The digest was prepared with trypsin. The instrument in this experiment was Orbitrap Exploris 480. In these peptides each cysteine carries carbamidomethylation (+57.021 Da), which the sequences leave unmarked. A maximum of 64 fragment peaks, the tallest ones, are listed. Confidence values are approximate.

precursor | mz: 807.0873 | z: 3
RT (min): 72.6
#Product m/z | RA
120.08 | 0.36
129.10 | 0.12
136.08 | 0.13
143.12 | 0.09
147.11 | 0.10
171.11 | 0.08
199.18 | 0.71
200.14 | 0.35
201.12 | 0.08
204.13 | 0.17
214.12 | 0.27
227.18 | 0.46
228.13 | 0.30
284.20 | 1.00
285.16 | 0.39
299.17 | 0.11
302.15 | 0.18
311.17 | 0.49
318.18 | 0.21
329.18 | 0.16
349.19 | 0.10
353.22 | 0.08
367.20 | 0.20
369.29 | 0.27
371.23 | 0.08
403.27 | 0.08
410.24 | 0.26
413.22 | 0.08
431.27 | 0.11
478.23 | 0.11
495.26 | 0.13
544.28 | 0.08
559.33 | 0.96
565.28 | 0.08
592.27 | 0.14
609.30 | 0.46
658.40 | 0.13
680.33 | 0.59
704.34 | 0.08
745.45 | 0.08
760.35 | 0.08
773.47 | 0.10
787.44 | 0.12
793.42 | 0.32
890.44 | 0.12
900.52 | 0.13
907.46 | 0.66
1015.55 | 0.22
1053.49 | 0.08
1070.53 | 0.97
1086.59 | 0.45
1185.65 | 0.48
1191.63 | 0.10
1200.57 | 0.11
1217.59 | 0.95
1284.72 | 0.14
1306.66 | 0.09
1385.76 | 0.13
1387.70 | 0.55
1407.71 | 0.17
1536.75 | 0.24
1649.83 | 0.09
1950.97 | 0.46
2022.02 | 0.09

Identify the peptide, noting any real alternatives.
VNAIAPGFIETDMTDVLKDEIK
Match confidence: very strong

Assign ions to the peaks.
y1 (147.11), y6 (745.45), y10 (1191.63), y11 (1306.66), y12 (1407.71), y13 (1536.75), y14 (1649.83), y17 (1950.97), y18 (2022.02), b2 (214.12), b3 (285.16), y1-H2O (129.10), y3-H2O (371.23), y15-NH3++ (890.44), imm. F (120.08)